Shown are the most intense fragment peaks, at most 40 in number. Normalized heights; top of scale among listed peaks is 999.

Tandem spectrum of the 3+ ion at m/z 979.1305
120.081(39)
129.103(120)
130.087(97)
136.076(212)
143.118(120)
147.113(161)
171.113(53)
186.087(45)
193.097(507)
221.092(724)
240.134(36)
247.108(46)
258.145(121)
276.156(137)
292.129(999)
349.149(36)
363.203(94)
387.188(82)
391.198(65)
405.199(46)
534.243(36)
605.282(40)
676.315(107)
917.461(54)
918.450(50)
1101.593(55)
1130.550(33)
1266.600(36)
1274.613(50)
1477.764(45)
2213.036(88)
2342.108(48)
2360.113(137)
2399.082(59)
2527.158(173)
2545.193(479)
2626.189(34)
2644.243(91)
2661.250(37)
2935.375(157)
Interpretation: GYAVGQFNLNNLEFTQAILQAAEEEK with a calcium ion in place of two protons (+37.947 Da) (unlocalised) - 90%
Protein match: Probable fructose-bisphosphate aldolase (fbaA, P13243)
Labelled peaks: 147.113 y1, 276.156 y2, 405.199 y3, 534.243 y4, 605.282 y5, 676.315 y6, 917.461 y8, 1101.593 y10, 1477.764 y13, 2213.036 y19, 2360.113 y20, 2545.193 y22, 2644.243 y23, 221.092 b2, 292.129 b3, 391.198 b4, 129.103 y1-H2O, 130.087 y1-NH3, 258.145 y2-H2O, 387.188 y3-H2O, 2342.108 y20-H2O, 2527.158 y22-H2O, 1274.613 b12-NH3, 193.097 a2, 363.203 a4, 2935.375 precursor, 143.118 int(AV-CO), 171.113 int(AV), 186.087 int(GQ), 120.081 immonium F, 136.076 immonium Y

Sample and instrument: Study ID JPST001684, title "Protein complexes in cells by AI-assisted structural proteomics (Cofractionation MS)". Sampled organism(s): Bacillus subtilis subsp. subtilis str. 168. Digestion of the proteins employed trypsin. Spectrometer: Q Exactive.